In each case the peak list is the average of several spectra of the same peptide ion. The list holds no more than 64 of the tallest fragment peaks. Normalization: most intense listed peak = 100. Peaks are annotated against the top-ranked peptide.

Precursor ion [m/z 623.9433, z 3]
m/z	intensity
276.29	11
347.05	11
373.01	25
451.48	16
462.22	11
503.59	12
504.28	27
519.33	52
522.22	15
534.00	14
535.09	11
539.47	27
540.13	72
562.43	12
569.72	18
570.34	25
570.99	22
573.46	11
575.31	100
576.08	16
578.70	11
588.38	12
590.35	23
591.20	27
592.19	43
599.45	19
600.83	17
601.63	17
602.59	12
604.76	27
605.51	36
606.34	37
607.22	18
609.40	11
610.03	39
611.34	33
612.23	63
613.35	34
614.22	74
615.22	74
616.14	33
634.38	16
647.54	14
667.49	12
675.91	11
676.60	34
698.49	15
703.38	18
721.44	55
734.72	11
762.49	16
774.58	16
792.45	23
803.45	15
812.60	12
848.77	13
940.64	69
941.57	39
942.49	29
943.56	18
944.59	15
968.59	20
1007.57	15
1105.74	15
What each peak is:
462.22 → y4
519.33 → y5
540.13 → b8(2+)
573.46 → b3-H2O
575.31 → b9(2+)
592.19 → y12(2+)
610.03 → b10-H2O(2+)
634.38 → y6
667.49 → b11-H2O(2+)
676.60 → b11(2+)
703.38 → y7-H2O
721.44 → y7
762.49 → b13(2+)
792.45 → y8
803.45 → b5
848.77 → b15(2+)
1007.57 → b7
Candidate peptides:
* [+304.2054]-DNGPDFGAASDGDGDR (very strong, 99%)
Elemental formula: C68[13C]7H112N23[15N]O32
Share of listed intensity explained: 33%
Cleavages seen: 10 of 15
Order not shown by the fragments: D1-P4, F6-G7, G14-D15

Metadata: The material is from Arabidopsis thaliana. Precursor fragmentation: CID. MS2 resolution: low (0.5 m/z tolerance).